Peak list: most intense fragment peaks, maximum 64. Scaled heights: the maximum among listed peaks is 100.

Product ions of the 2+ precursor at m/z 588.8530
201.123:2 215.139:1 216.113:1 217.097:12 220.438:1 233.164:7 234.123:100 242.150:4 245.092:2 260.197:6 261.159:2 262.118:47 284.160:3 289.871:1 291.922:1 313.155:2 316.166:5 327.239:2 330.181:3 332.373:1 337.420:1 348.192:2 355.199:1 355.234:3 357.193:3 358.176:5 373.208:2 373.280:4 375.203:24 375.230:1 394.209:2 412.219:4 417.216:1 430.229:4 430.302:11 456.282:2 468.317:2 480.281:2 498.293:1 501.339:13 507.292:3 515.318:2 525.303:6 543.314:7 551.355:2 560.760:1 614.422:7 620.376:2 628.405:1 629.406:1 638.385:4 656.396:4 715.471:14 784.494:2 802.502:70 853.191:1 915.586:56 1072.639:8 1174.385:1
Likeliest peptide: NFISTLAGLLK [confident, 99%]
PTMs: none; Molecular formula: C55H93N13O15; Calculated mass: 1175.6914 Da; Precursor error: +0.0 ppm; Explained intensity: 80%; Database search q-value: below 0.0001; Organism: Chaetomium thermophilum; Precursor neutral mass: 1175.691 Da; Order not shown by the fragments: N1-F2, L10-K11
Fragment ions: int. IS at 201.12; int. TL at 215.14; int. FI-CO at 233.16; a2+ at 234.12; int. LAG at 242.15; b2-NH3+ at 245.09; y2+ at 260.20; int. FI at 261.16; b2+ at 262.12; int. FIS-H2O at 330.18; int. FIS at 348.19; int. LAGL at 355.23; b3-H2O+ at 357.19; b3-NH3+ at 358.18; int. STLA at 373.21; y3+ at 373.28; b3+ at 375.20; y4+ at 430.30; y5+ at 501.34; y6+ at 614.42; y7+ at 715.47; y8-H2O+ at 784.49; y8+ at 802.50; y9+ at 915.59

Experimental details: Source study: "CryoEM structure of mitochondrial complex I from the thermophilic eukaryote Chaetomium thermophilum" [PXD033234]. Material from Thermochaetoides thermophila was analysed. Sample details: material: purified mitochondrial complex I. For digestion, trypsin was used. Instrument and fragmentation method: Orbitrap Fusion Lumos, HCD.